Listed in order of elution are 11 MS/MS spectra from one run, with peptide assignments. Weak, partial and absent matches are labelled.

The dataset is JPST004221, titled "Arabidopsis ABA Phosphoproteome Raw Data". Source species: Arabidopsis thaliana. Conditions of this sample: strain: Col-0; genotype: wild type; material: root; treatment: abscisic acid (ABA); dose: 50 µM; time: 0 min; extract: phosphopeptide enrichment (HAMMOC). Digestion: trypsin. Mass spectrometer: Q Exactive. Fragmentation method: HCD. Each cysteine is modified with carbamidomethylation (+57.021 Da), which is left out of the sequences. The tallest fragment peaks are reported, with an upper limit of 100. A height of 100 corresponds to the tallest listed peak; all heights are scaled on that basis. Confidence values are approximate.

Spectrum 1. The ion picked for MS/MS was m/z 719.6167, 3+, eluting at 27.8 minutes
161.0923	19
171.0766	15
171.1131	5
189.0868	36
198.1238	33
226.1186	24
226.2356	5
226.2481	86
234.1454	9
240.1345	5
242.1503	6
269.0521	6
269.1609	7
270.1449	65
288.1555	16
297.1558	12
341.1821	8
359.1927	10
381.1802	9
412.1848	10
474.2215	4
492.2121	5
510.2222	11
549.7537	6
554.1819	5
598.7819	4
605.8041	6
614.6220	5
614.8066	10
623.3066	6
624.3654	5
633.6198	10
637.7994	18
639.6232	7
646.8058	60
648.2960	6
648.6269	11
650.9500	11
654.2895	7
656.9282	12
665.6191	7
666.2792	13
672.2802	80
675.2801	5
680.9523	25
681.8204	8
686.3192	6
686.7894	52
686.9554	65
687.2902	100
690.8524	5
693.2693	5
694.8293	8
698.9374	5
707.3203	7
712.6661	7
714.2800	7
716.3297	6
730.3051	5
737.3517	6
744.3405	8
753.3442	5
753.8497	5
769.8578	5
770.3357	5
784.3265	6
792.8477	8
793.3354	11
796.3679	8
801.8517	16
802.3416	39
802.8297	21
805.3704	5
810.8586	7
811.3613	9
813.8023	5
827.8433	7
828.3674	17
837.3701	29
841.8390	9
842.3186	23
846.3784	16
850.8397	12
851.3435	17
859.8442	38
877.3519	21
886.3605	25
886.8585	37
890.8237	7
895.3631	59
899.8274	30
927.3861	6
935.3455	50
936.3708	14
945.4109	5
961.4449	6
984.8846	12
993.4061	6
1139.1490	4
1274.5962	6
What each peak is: a2+ = 161.09; b2-H2O+ = 171.08; b2+ = 189.09; y2+ = 234.15; b3-H2O+ = 270.14; b3+ = 288.16; b4-H2O+ = 341.18; b4+ = 359.19; y3+ = 381.18; b5+ = 474.22; y4-H2O+ = 492.21; y4+ = 510.22; y9++ = 549.75; y11-CH4SO++ = 614.81; y5+ = 623.31; y11-H2O++ = 637.80; y11++ = 646.81; y17+++ = 656.93; p-H3PO4+++ = 686.96; p-H3PO4+++ isotope = 687.29; y12++ = 730.31; y6+ = 737.35; y14-H3PO4++ = 793.34; y13++ = 813.80; y14++ = 842.32; y15-H3PO4++ = 850.84; y15-H3PO4++ isotope = 851.34; y16-H3PO4++ = 886.36; y16-H3PO4++ isotope = 886.86; y15-H2O++ = 890.82; y15++ = 899.83; y16++ = 935.35; y8+ = 961.44; y17++ = 984.88; y11-H2O+ = 1274.60
Interpretation: TSVADGS(+79.97)S(+79.97)PPHSHNIEM(+15.99)SK
Estimated probability: 45%
Not ruled out: TSVADGS(+79.97)SPPHS(+79.97)HNIEM(+15.99)SK [30%]; TSVADGSS(+79.97)PPHS(+79.97)HNIEM(+15.99)SK [20%]
Same sequence; the site is what is uncertain.

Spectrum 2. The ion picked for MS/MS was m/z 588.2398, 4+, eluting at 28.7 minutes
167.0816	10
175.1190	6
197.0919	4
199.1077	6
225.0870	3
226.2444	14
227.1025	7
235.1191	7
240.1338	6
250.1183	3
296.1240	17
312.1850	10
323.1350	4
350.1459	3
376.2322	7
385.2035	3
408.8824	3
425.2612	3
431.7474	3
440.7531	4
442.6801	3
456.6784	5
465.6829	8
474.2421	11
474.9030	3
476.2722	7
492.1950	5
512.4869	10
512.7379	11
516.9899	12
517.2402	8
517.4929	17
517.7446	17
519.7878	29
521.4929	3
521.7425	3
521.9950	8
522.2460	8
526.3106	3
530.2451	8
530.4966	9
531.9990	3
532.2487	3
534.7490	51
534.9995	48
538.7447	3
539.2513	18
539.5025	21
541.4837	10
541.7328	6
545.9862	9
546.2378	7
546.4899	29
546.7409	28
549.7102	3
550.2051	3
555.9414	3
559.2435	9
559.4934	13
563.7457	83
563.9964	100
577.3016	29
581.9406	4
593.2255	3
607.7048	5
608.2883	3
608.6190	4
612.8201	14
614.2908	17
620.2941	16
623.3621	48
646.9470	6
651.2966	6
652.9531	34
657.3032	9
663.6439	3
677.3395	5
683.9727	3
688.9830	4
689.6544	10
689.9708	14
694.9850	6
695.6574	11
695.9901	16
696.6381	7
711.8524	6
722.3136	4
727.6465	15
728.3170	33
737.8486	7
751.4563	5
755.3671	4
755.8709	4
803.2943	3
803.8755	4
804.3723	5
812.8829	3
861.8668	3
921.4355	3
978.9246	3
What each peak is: b2-H3PO4+ = 167.08; y1+ = 175.12; b3-H3PO4+ = 296.12; y5++ = 312.19; b6-H3PO4++ = 323.14; int(PHD) = 350.15; y6++ = 376.23; y10+++ = 385.20; y11+++ = 408.88; y3+ = 425.26; y7-H2O++ = 431.75; y7++ = 440.75; y8++ = 476.27; y9++ = 519.79; y4+ = 526.31; y19++++ = 546.49; y19++++ isotope = 546.74; p-H3PO4++++ = 563.75; p-H3PO4++++ isotope = 564.00; y10++ = 577.30; b11-H3PO4++ = 607.70; y11++ = 612.82; y5+ = 623.36; y17+++ = 652.95; y12++ = 677.34; y13-H3PO4++ = 711.85; y19+++ = 728.32; y6+ = 751.46; y14-H3PO4++ = 755.37; y14-H3PO4++ isotope = 755.87; y15-H3PO4++ = 812.88; y15++ = 861.87; y17++ = 978.92
Interpretation: S(+79.97)PEPHDSS(+79.97)EADSAEKPTHIR
Estimated probability: 85%
Not ruled out: S(+79.97)PEPHDS(+79.97)SEADSAEKPTHIR [15%]
Same sequence; the site is what is uncertain.

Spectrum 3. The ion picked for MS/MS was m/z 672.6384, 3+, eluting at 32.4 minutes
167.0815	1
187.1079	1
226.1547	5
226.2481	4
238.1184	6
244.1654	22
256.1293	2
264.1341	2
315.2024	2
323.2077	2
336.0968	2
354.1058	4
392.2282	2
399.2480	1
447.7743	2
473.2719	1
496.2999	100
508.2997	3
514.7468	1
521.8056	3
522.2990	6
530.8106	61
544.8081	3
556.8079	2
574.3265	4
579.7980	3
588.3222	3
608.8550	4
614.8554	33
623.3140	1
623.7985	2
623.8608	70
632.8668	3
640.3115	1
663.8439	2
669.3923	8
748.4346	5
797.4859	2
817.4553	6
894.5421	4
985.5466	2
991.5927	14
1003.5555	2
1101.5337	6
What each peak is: y2-H2O+ = 226.15; y2+ = 244.17; y9-NH3+ = 985.55
Interpretation: S(+79.97)SDVEMVDAEKSSAKQPK
Estimated probability: 20%
Not ruled out: SSDVEMVDAEKSS(+79.97)AKQPK [15%]; SSDVEMVDAEKS(+79.97)SAKQPK [15%]; SS(+79.97)DVEMVDAEKSSAKQPK [10%]
Same sequence; the site is what is uncertain.

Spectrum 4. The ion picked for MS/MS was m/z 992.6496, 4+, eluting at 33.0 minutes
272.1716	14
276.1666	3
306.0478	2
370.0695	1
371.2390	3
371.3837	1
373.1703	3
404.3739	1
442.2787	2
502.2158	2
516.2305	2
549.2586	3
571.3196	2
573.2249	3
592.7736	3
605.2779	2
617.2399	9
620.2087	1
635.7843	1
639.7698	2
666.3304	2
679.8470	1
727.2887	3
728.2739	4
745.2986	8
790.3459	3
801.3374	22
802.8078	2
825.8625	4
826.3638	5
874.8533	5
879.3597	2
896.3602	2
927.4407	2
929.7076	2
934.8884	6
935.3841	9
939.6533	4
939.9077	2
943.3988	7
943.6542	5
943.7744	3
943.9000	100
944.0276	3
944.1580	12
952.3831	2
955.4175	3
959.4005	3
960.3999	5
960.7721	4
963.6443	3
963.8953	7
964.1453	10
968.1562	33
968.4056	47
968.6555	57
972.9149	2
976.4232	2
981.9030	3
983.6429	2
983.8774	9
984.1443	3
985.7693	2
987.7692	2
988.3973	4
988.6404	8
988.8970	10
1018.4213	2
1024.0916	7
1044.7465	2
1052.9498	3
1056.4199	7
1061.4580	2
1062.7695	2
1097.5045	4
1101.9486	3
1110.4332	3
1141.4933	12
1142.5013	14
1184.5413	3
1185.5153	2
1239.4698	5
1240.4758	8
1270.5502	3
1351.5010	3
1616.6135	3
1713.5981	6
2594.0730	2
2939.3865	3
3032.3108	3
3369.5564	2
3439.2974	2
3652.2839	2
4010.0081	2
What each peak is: y2+ = 276.17; y3-H2O+ = 371.24; y12++ = 549.26; b5+ = 573.22; y13++ = 592.77; b11++ = 639.77; b7+ = 801.34; y19-H3PO4++ = 825.86; y19-H3PO4++ isotope = 826.36; y19++ = 874.85; y38++++ = 963.90; y38++++ isotope = 964.15; p-H3PO4++++ = 968.16; p-H3PO4++++ isotope = 968.41; p-H3PO4++++ 2nd isotope = 968.66; b18++ = 976.42; p-NH3++++ = 988.40; p-NH3++++ isotope = 988.64; p-NH3++++ 2nd isotope = 988.90; y32+++ = 1056.42; b20-H3PO4++ = 1061.46; y12+ = 1097.50; y13+ = 1184.54
Interpretation: DRDADIDPNEHSSAGKDQST(+79.97)PGS(+79.97)GGESGGGGGGDNHITR
Estimated probability: 25%
Not ruled out: DRDADIDPNEHSSAGKDQS(+79.97)TPGS(+79.97)GGESGGGGGGDNHITR [10%]; DRDADIDPNEHSS(+79.97)AGKDQSTPGS(+79.97)GGESGGGGGGDNHITR [10%]; DRDADIDPNEHS(+79.97)SAGKDQSTPGS(+79.97)GGESGGGGGGDNHITR [10%]
Same sequence; the site is what is uncertain.

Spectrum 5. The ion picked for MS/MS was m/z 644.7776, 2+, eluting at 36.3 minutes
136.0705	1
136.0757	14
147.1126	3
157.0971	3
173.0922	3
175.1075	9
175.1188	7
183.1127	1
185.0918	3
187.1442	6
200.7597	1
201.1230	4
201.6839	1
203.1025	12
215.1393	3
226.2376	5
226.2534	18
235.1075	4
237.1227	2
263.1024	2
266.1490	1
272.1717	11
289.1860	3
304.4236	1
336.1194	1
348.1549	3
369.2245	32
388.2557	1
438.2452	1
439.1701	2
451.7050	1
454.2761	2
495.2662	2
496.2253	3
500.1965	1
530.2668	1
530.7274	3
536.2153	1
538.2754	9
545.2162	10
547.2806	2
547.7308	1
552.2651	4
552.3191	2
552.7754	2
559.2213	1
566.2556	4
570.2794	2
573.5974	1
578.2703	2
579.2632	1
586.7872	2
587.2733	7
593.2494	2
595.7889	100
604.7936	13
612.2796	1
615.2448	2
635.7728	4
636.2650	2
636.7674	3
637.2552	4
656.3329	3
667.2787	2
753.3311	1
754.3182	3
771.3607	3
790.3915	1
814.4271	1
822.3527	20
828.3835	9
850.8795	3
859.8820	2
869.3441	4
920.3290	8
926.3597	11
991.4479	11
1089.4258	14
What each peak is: imm. Y = 136.08; y1+ = 175.12; a2+ = 235.11; b2+ = 263.10; y2+ = 272.17; y3+ = 369.22; y4-H3PO4+ = 438.25; y9-H3PO4++ = 538.28; p-H3PO4++ = 595.79; p-H2O++ = 635.77; p-NH3++ = 636.27; p-NH3++ isotope = 636.77; b6+ = 753.33; y7-H3PO4+ = 814.43; b7-H3PO4+ = 822.35; b7+ = 920.33
Interpretation: DFNGYRS(+79.97)PPR
Estimated probability: 99%

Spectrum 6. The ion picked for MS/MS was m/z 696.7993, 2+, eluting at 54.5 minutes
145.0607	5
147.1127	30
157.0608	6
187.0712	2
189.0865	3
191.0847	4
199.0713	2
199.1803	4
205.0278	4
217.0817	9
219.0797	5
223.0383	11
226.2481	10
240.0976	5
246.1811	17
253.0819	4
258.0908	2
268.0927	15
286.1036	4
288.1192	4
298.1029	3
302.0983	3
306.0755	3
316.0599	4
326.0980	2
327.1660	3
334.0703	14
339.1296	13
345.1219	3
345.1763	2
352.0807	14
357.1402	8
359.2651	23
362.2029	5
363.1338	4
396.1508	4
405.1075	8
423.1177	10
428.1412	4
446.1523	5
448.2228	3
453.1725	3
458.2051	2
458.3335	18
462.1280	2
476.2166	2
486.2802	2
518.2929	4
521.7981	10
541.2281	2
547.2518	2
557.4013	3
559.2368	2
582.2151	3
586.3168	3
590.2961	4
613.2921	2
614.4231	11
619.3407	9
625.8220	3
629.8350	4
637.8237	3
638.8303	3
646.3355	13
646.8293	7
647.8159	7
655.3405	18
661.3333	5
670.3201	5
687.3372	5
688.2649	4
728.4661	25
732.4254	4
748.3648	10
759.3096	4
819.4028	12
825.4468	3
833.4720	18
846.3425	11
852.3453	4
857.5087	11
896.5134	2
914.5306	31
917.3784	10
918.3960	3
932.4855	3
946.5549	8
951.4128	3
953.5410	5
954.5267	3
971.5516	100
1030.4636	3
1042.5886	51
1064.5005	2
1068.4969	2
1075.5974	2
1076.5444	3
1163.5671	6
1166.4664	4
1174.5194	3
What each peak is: y1+ = 147.11; a2+ = 191.08; b2+ = 219.08; b3-H2O+ = 258.09; b4-H2O+ = 345.12; b4+ = 363.13; a5+ = 448.22; b5-H2O+ = 458.21; b5+ = 476.22; b6+ = 547.25; y6-H3PO4+ = 590.30; p-H3PO4++ = 647.82; y7-H3PO4+ = 661.33; y8-H3PO4+ = 748.36; y7+ = 759.31; y9-H3PO4+ = 819.40; y8+ = 846.34; y9+ = 917.38; y10-H3PO4+ = 932.49; y10+ = 1030.46; y12-H3PO4+ = 1076.54; y13-H3PO4+ = 1163.57; y12+ = 1174.52
Interpretation: MSGSLASAGSVS(+79.97)MK
Estimated probability: 60%
Not ruled out: MSGSLASAGS(+79.97)VSMK [35%]
Same sequence; the site is what is uncertain.

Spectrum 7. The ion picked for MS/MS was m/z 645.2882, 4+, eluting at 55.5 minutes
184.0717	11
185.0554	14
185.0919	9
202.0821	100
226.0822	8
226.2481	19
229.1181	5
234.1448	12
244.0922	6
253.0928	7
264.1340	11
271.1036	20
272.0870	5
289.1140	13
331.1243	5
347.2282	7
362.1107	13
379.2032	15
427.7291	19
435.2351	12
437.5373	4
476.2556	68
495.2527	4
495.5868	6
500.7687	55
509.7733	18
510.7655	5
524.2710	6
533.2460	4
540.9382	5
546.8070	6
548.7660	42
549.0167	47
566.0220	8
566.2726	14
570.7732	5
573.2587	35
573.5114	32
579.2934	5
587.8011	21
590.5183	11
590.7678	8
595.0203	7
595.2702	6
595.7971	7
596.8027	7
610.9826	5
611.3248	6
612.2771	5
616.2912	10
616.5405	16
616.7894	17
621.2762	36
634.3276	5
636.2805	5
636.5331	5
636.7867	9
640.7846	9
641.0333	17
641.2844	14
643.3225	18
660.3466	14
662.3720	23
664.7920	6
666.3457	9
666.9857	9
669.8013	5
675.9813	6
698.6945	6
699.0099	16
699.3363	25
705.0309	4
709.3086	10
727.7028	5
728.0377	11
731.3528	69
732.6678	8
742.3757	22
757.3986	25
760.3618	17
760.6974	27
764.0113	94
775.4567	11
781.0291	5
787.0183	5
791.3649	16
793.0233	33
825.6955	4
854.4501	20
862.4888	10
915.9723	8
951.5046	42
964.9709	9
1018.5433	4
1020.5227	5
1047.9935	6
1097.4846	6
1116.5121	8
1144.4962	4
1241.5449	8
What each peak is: b2-H2O+ = 184.07; b2-NH3+ = 185.06; int(SP) = 185.09; b2+ = 202.08; b3-H2O+ = 271.10; b3-NH3+ = 272.09; b3+ = 289.11; int(PPS(+79.97)) = 362.11; y6++ = 379.20; y7++ = 427.73; y3+ = 435.24; y8++ = 476.26; y9-H3PO4++ = 510.77; y20++++ = 573.26; y20++++ isotope = 573.51; y10-H3PO4++ = 579.29; y21++++ = 595.02; y21++++ isotope = 595.27; p-H2O++++ = 640.78; p-NH3++++ = 641.03; p-NH3++++ isotope = 641.28; y5-NH3+ = 643.32; y5+ = 660.35; int(PPS(+79.97)PLH) = 709.31; y14-H3PO4++ = 742.38; y6+ = 757.40; y20+++ = 764.01; y14++ = 791.36; y21+++ = 793.02; y7+ = 854.45; y17-H3PO4++ = 915.97; y8+ = 951.50; y9-H3PO4+ = 1020.52; y19-H3PO4++ = 1047.99
Interpretation: NSSPPS(+79.97)PLHPAASHS(+79.97)PPPPQPYR
Estimated probability: 90%
Not ruled out: NSSPPS(+79.97)PLHPAAS(+79.97)HSPPPPQPYR [5%]
Same sequence; the site is what is uncertain.

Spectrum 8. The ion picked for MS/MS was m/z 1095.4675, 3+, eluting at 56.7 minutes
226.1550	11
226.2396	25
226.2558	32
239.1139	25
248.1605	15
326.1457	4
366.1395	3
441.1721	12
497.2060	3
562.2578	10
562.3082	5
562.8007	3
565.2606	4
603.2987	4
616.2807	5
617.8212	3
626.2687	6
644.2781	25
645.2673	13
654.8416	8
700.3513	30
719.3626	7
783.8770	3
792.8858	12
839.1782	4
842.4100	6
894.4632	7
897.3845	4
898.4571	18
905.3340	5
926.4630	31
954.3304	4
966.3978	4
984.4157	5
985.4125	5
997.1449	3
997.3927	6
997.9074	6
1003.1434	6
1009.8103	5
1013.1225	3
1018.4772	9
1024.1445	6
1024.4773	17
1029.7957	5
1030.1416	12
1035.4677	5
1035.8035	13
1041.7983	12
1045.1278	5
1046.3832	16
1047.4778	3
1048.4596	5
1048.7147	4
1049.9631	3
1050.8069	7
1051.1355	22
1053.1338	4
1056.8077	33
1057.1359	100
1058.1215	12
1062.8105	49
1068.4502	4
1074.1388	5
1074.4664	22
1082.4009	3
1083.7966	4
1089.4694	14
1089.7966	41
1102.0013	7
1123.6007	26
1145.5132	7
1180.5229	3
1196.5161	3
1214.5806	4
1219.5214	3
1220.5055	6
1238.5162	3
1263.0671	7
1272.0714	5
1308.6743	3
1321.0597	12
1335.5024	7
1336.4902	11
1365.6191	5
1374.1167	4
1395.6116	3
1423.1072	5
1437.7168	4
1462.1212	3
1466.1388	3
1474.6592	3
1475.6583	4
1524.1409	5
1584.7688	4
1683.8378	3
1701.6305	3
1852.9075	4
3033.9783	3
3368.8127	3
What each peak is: int(PK) = 226.16; b2+ = 239.11; y2+ = 248.16; b3+ = 326.15; b5+ = 497.21; y10++ = 562.31; y5+ = 603.30; a6+ = 616.28; y11-NH3++ = 617.82; b6-H2O+ = 626.27; b6+ = 644.28; y12++ = 654.84; y6+ = 700.35; y13++ = 719.36; y14-H2O++ = 783.88; y14++ = 792.89; y15++ = 842.41; y17-CH4SO++ = 894.46; b9-H3PO4+ = 897.38; y8+ = 898.46; y17++ = 926.46; b10-H3PO4+ = 984.42; b10-H3PO4+ isotope = 985.41; p-H3PO4+++ = 1062.81; p-CH4SO+++ = 1074.14; b10+ = 1082.40; p-H2O+++ = 1089.47; p-NH3+++ = 1089.80; y20++ = 1102.00; y10+ = 1123.60; y21++ = 1145.51; y22-NH3++ = 1220.51; y24-H3PO4++ = 1272.07; y12+ = 1308.67; y24++ = 1321.06; b13-H3PO4+ = 1335.50; y26-H3PO4++ = 1374.12; y26++ = 1423.11; y13+ = 1437.72; y28-H3PO4++ = 1474.66; y14+ = 1584.77; y15+ = 1683.84
Interpretation: HTSNGFPSS(+79.97)SPSS(+79.97)PAVM(+15.99)EGQPKPTPPEETK
Estimated probability: 35%
Not ruled out: HTSNGFPS(+79.97)SSPSS(+79.97)PAVM(+15.99)EGQPKPTPPEETK [30%]; HTSNGFPSSS(+79.97)PSS(+79.97)PAVM(+15.99)EGQPKPTPPEETK [15%]; HTSNGFPSS(+79.97)SPS(+79.97)SPAVM(+15.99)EGQPKPTPPEETK [5%]
Same sequence; the site is what is uncertain.

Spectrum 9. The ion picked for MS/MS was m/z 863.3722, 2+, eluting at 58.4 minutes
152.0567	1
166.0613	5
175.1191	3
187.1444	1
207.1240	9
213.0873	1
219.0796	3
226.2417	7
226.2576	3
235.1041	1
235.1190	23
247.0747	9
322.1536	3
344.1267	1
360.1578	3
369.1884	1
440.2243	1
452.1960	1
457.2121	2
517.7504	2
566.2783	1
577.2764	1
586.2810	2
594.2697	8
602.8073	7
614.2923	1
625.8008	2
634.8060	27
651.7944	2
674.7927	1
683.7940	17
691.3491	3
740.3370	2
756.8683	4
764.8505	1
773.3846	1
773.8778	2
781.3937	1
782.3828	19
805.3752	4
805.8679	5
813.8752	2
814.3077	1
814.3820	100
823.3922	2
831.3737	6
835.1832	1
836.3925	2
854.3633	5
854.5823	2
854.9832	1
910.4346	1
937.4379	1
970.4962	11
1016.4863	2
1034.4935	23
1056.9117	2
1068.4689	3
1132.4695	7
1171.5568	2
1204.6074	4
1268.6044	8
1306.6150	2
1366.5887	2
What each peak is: y1+ = 175.12; int(PH-CO) = 207.12; a2+ = 219.08; int(PH) = 235.12; b2+ = 247.07; y2+ = 322.15; b3+ = 360.16; b4+ = 457.21; y10-H3PO4++ = 517.75; a5+ = 566.28; int(PHPTSG) = 577.28; y11-H3PO4++ = 586.28; b5+ = 594.27; y12-H3PO4++ = 634.81; y12-CH4SO++ = 651.79; y12-H2O++ = 674.79; y12++ = 683.79; y13-H3PO4++ = 691.35; y13++ = 740.34; y14-H3PO4++ = 756.87; p-H3PO4++ = 814.38; p-CH4SO++ = 831.37; y8-H3PO4+ = 836.39; p-H2O++ = 854.36; y9-H3PO4+ = 937.44; y10-H3PO4+ = 1034.49; y10-CH4SO+ = 1068.47; y10+ = 1132.47; y11-H3PO4+ = 1171.56; y12-H3PO4+ = 1268.60; b13-H3PO4+ = 1306.62; y12+ = 1366.59
Interpretation: DMIPHPTSGSTLS(+79.97)M(+15.99)R
Estimated probability: 30%
Not ruled out: DMIPHPTS(+79.97)GSTLSM(+15.99)R [25%]; DMIPHPTSGS(+79.97)TLSM(+15.99)R [25%]; DMIPHPTSGST(+79.97)LSM(+15.99)R [10%]
Same sequence; the site is what is uncertain.

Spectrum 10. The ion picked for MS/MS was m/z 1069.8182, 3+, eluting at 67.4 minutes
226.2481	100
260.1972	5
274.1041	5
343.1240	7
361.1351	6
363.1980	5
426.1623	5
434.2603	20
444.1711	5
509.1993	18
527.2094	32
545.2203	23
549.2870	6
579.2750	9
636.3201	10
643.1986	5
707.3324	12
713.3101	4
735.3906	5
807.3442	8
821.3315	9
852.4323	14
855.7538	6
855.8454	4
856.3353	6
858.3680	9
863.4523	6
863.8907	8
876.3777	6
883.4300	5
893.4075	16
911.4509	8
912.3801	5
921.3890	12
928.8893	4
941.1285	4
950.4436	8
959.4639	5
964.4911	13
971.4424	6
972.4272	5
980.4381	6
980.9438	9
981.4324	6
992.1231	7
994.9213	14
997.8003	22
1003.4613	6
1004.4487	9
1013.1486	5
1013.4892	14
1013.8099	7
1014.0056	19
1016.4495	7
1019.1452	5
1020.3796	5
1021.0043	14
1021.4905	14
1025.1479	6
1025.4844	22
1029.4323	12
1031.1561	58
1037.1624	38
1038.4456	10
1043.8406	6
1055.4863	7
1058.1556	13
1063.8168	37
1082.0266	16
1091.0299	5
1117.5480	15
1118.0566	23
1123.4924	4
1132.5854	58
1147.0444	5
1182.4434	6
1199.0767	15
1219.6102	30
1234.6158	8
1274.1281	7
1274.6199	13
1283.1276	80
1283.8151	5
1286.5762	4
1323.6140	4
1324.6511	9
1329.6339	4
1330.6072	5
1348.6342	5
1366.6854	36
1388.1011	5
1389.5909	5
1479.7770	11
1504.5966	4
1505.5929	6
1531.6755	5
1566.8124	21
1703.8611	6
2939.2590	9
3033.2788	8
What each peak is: y2+ = 260.20; b3+ = 274.10; b4-H2O+ = 343.12; b4+ = 361.14; y4+ = 434.26; b5-H2O+ = 444.17; b6-H3PO4+ = 545.22; y5+ = 549.29; y6+ = 636.32; b6+ = 643.20; b8-H3PO4+ = 713.31; y7+ = 735.39; b15++ = 821.33; y17++ = 852.43; b16-H2O++ = 855.85; b16-NH3++ = 856.34; y9+ = 863.45; b9-H3PO4+ = 876.38; b17-H2O++ = 912.38; b17++ = 921.39; y10+ = 964.49; b18++ = 994.92; y29+++ = 997.80; y20++ = 1013.49; b19-H2O++ = 1029.43; p-H3PO4+++ = 1037.16; b19++ = 1038.45; p-H2O+++ = 1063.82; y21++ = 1082.03; y22++ = 1117.55; y22++ isotope = 1118.06; y12+ = 1132.59; b11+ = 1182.44; y23++ = 1199.08; y13+ = 1219.61; y24++ = 1234.62; y25-H2O++ = 1274.13; y25-NH3++ = 1274.62; y25++ = 1283.13; b25++ = 1286.58; y26-H3PO4++ = 1324.65; y14+ = 1366.69; y15+ = 1479.78; b14+ = 1504.60; b14+ isotope = 1505.59; y16+ = 1566.81; y17+ = 1703.86
Interpretation: TDGSTT(+79.97)PAYAHGQHHSIFSPATGAVSDSSLK
Estimated probability: 90%
Not ruled out: TDGST(+79.97)TPAYAHGQHHSIFSPATGAVSDSSLK [5%]
Same sequence; the site is what is uncertain.

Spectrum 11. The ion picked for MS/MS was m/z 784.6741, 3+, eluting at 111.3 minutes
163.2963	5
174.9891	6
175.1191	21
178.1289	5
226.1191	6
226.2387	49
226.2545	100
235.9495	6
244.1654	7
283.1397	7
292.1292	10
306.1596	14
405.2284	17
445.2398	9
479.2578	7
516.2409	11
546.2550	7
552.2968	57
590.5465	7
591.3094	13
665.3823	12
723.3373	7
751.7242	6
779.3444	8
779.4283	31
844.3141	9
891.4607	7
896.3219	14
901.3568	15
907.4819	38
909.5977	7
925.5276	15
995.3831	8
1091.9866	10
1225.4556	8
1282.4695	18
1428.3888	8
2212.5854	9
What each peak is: y1+ = 175.12; int(YQ) = 292.13; y2+ = 306.16; y3+ = 405.23; y4+ = 552.30; y5+ = 665.38; y6+ = 779.43; b14++ = 844.31; b7+ = 896.32; y7+ = 907.48; b8+ = 995.38; b10+ = 1225.46; b11+ = 1282.47
Interpretation: (+42.01)-MES(+79.97)PKSNVDDGYQNIFVMR
Estimated probability: 85%
Not ruled out: (+42.01)-MESPKS(+79.97)NVDDGYQNIFVMR [10%]
Same sequence; the site is what is uncertain.